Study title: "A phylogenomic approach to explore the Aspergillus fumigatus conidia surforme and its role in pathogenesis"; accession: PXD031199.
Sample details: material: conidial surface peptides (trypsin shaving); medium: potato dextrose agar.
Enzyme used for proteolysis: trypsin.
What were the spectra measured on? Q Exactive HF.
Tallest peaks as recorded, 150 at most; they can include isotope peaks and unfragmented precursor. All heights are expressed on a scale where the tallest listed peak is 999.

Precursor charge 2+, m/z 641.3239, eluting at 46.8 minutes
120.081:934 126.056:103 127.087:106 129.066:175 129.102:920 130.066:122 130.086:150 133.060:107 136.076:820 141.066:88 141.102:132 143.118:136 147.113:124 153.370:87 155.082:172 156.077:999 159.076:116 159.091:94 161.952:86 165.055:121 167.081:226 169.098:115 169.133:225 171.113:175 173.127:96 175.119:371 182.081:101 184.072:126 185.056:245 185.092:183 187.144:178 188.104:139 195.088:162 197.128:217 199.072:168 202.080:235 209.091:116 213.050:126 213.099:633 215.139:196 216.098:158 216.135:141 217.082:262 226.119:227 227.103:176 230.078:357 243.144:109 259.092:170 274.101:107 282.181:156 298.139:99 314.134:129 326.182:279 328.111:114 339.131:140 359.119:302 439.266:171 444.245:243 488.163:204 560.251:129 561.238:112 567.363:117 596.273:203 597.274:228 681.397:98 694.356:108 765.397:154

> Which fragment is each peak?
156.077: y1 | 195.088: y2-H2O | 202.080: a2 | 213.050: b2-NH3 | 213.099: y2 | 230.078: b2 | 326.182: y3 | 359.119: b3 | 439.266: y4 | 488.163: b4 | 567.363: y5 | 681.397: y6

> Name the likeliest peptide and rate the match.
NDEELNKLLGH [99%]